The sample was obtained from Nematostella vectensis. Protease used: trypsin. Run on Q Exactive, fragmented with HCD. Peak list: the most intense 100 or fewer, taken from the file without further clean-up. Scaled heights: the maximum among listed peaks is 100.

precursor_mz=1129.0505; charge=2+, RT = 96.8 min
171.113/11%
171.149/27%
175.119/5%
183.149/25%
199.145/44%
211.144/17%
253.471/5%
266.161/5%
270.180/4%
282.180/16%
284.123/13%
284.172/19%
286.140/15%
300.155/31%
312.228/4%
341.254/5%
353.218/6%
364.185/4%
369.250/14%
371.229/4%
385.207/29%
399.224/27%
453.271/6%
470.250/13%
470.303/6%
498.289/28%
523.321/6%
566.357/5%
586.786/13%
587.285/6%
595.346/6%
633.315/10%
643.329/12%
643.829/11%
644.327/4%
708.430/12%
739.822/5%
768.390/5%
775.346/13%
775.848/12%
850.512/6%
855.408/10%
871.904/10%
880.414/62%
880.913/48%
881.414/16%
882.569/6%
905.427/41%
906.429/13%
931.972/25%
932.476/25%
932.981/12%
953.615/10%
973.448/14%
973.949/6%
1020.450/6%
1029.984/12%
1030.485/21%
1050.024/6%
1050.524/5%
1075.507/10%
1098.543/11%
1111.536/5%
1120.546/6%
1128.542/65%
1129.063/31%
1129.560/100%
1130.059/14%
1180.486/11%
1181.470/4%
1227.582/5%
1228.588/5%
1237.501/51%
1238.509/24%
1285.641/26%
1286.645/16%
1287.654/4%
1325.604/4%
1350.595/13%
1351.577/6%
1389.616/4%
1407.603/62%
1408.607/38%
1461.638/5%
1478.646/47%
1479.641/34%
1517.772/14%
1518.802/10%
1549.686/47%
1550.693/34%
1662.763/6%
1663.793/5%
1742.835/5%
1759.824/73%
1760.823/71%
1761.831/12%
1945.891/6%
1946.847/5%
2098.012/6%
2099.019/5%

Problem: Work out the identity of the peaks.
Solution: 1759.824 (y16), 1760.823 (y16 iso1), 1407.603 (y12), 880.414 (y16(2+)), 1237.501 (y10), 880.913 (y16(2+) iso1), 1478.646 (y13), 1549.686 (y14), 199.145 (b2), 905.427 (y7), 1408.607 (y12 iso1), 1550.693 (y14 iso1), 1479.641 (y13 iso1), 300.155 (IGE internal), 1129.063 (prec(2+)), 498.289 (b5), 171.149 (a2), 399.224 (VIGE internal), 183.149 (PI-28 internal), 1238.509 (y10 iso1), 1030.485 (y19(2+) iso1), 284.172 (y2), 211.144 (PI internal), 881.414 (y16(2+) iso2), 282.180 (PIA internal), 369.250 (b4), 973.448 (y18(2+)), 470.250 (y3), 906.429 (y7 iso1), 284.123 (GEP internal), 775.346 (y14(2+)), 1350.595 (y11), 1029.984 (y19(2+)), 708.430 (b7), 1761.831 (y16 iso2), 775.848 (y14(2+) iso1), 171.113 (IG internal), 1180.486 (y9), 633.315 (y4), 871.904 (y16-17(2+)), 353.218 (PIAA internal), 1020.450 (y8), 1120.546 (prec-17(2+)), 595.346 (b6), 1945.891 (y18), 850.512 (b9), 1662.763 (y15), 523.321 (PIAAGL internal), 973.949 (y18(2+) iso1), 1461.638 (y13-17), 266.161 (y2-18), 341.254 (a4), 739.822 (y13(2+)), 312.228 (b3), 270.180 (VIG internal), 1389.616 (y12-18)

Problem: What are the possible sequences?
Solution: VVIGEPIAAGLGC[Carbamidomethyl]DGTNYWHK
Confidence: 90%

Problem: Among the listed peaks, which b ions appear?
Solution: b2, b3, b4, b5, b6, b7 and b9.

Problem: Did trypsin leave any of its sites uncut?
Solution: No, none.

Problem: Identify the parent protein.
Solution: dihydropyrimidinase (NEMVEDRAFT_v1g161336, A7RPQ7), residues 267 to 287.

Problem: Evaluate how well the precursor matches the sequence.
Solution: Calculated m/z: 1129.0571; error: -5.9 ppm.